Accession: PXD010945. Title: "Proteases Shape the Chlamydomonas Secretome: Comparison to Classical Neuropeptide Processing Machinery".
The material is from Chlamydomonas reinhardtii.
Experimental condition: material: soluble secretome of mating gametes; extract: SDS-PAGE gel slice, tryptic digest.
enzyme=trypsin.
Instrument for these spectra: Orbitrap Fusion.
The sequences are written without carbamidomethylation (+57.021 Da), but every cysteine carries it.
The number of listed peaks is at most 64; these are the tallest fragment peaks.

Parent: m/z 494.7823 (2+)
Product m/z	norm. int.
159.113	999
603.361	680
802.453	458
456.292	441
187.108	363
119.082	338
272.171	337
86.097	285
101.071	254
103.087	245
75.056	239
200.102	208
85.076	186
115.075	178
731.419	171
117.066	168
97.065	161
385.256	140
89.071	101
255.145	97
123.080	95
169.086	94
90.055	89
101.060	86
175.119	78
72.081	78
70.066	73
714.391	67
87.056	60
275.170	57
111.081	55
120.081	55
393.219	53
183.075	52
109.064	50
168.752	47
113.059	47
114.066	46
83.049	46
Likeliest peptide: SVAQFAIPR
Confidence: very strong, 99%
Lower-ranked matches: none
Bond coverage: 7 of 8; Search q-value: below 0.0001; Order not shown by the fragments: S1-V2
Peak annotations: a2 (159.113) | y5 (603.361) | y7 (802.453) | y4 (456.292) | b2 (187.108) | y2 (272.171) | immonium L/I (86.097) | immonium Q (101.071) | internal AQ (200.102) | y6 (731.419) | y3 (385.256) | y2-NH3 (255.145) | y1 (175.119) | immonium V (72.081) | immonium P (70.066) | y6-NH3 (714.391) | immonium F (120.081) | y7-NH3^2 (393.219)